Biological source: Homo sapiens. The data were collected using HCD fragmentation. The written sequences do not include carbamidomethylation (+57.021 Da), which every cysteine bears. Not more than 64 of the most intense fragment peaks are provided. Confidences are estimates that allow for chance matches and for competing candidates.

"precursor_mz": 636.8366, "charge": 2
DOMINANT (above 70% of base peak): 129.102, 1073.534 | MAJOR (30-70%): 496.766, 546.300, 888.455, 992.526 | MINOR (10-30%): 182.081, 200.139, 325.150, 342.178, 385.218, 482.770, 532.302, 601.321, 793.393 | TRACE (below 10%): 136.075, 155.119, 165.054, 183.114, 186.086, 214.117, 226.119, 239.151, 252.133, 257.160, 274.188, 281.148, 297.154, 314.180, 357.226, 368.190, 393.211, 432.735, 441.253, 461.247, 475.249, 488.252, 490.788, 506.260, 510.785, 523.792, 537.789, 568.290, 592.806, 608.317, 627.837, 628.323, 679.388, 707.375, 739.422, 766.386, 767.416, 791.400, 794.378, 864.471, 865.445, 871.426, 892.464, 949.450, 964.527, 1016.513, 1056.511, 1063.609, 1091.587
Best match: AKGQPREPQVY
Assignment confidence: confident, 99%
Error: -2.8 ppm | Matched intensity: 63% | Measured neutral mass: 1271.659 Da | Stretches of unproven order: R6-E7
Ion assignments: 182.081 (y1) | 281.148 (y2) | 506.260 (y4) | 791.400 (y6) | 888.455 (y7) | 1016.513 (y8) | 1073.534 (y9) | 601.321 (y10 2+) | 200.139 (b2) | 257.160 (b3) | 385.218 (b4) | 767.416 (b7) | 864.471 (b8) | 432.735 (b8 2+) | 992.526 (b9) | 496.766 (b9 2+) | 1091.587 (b10) | 546.300 (b10 2+) | 871.426 (y7-NH3) | 1056.511 (y9-NH3) | 592.806 (y10-NH3 2+) | 183.114 (b2-NH3) | 239.151 (b3-H2O) | 368.190 (b4-NH3) | 488.252 (b9-NH3 2+) | 537.789 (b10-NH3 2+) | 357.226 (a4) | 739.422 (a7) | 964.527 (a9) | 627.837 (precursor-H2O 2+) | 628.323 (precursor-NH3 2+) | 186.086 (internal GQ) | 226.119 (internal QP) | 314.180 (internal KGQ) | 608.317 (internal PREPQ) | 136.075 (imm. Y)